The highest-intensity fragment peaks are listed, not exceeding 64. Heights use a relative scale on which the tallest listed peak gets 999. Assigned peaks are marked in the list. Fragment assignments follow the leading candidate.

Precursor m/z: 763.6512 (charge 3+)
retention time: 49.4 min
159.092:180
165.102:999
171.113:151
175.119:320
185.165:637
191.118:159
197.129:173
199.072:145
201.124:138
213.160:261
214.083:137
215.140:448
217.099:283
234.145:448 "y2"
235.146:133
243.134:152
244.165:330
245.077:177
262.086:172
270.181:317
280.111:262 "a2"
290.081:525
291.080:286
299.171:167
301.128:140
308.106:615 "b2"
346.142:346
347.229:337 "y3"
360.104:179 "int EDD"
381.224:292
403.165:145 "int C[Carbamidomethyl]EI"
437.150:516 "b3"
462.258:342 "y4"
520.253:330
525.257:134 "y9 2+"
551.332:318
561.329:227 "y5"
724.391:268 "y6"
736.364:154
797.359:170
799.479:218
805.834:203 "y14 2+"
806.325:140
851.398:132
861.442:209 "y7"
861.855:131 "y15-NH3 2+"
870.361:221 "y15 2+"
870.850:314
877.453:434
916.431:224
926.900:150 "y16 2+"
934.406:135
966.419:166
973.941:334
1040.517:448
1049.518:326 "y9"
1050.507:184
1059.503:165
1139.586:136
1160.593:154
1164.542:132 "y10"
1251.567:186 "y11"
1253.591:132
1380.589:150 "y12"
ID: FC[Carbamidomethyl]EIEDDESDGMHYVDLSK (very high, 99%)
Formula: C96H141N23O38S2; Intensity explained: 31%; Bond coverage: 14 of 18; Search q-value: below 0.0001
Probable second peptide in the scan: VIGIQEYDC[Carbamidomethyl]AVYNPDGIHPK (3+), giving 213.160 is b2; 244.165 is y2; 270.181 is b3; 381.224 is y3; 551.332 is y5; 877.453 is y8; 1040.517 is y9; 1139.586 is y10

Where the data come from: Enzyme: trypsin. Fragmentation used: HCD.